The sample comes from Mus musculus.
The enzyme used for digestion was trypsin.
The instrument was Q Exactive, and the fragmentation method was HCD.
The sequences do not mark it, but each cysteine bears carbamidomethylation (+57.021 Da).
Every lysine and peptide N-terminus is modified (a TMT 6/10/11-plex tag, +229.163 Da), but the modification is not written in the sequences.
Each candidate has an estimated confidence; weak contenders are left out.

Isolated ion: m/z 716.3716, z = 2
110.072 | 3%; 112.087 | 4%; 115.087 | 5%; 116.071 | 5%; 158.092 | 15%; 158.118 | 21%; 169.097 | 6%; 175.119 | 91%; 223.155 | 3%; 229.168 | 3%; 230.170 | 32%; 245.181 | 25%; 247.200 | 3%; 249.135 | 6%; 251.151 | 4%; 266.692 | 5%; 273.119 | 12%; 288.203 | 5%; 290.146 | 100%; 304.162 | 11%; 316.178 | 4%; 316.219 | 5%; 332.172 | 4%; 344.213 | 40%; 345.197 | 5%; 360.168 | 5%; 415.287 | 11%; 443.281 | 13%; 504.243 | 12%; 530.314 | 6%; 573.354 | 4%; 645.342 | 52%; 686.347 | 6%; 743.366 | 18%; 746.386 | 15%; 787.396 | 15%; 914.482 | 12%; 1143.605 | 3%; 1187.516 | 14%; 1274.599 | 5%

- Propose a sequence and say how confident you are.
  NVSDTPAIDDR
Confidence in the match: 0.99

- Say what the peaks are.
  y1 +R = 175.119, y2 +D = 290.146, y6 = 686.347, y7 +T = 787.396, b1 +N = 344.213, b2 +V = 443.281, b3 +S = 530.314, b4 +D = 645.342, b5 +T = 746.386, b7 +PA = 914.482, y1-17 = 158.092, y2-17 = 273.119, a1 = 316.219, a2 = 415.287, int(PA) = 169.097, imm. R-17 = 112.087, cleaved tag = 230.170

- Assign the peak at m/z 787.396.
  That's y7 at m/z 787.396, in other words the last 7 residues (TPAIDDR), charge 1+.